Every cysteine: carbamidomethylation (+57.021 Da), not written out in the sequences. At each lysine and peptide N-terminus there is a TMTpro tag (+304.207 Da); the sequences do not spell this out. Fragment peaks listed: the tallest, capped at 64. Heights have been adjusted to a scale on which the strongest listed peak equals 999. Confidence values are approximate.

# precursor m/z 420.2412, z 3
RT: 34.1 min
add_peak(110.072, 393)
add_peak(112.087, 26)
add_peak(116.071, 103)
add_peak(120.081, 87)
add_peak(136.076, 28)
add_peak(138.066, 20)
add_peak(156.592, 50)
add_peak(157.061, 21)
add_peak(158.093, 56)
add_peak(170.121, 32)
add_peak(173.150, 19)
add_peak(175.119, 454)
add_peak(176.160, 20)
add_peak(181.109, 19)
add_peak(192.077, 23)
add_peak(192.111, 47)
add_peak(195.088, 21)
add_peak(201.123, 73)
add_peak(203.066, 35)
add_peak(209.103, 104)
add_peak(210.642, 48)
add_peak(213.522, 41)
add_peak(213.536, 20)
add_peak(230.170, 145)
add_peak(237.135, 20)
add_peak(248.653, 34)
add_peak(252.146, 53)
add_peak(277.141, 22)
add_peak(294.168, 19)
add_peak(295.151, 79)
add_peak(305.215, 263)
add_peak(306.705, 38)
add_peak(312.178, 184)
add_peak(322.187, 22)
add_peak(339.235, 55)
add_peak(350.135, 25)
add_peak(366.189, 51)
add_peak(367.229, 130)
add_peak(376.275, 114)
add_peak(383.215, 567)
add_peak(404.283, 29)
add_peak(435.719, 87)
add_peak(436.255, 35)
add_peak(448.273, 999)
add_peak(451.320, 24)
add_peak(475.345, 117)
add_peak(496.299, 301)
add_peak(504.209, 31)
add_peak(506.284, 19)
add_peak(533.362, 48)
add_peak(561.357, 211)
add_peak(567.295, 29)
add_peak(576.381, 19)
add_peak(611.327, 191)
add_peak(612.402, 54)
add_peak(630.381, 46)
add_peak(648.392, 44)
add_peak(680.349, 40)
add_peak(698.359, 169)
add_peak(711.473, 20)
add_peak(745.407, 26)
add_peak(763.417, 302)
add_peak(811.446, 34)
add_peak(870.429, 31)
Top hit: E(me)LSDIAHR
Posterior probability: 90%
Modified residues: methylation on E1 | Calculated mass: 1257.7002 Da | Backbone bonds with an ion: 7 of 7 | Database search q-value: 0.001
Fragment ions: 110.07 is immonium H | 112.09 is immonium R-NH3 | 156.59 is y2++ | 158.09 is y1-NH3 | 175.12 is y1 | 181.11 is int AH-CO | 192.11 is y3++ | 201.12 is int LS | 203.07 is int SD | 209.10 is int AH | 248.65 is y4++ | 294.17 is y2-H2O | 295.15 is y2-NH3 | 305.22 is tag ion | 312.18 is y2 | 322.19 is int IAH | 366.19 is y3-NH3 | 383.22 is y3 | 448.27 is b1 | 496.30 is y4 | 533.36 is a2 | 561.36 is b2 | 611.33 is y5 | 630.38 is b3-H2O | 648.39 is b3 | 680.35 is y6-H2O | 698.36 is y6 | 745.41 is b4-H2O | 763.42 is b4 | 811.45 is y7

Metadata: The origin of the sample is Homo sapiens. Conditions of this sample: material: cells; health: childhood B cell precursor acute lymphoblastic leukemia; extract: soluble protein after heat treatment; fraction: 55. Proteins were digested with trypsin. Instrument and fragmentation method: Q Exactive HF, HCD.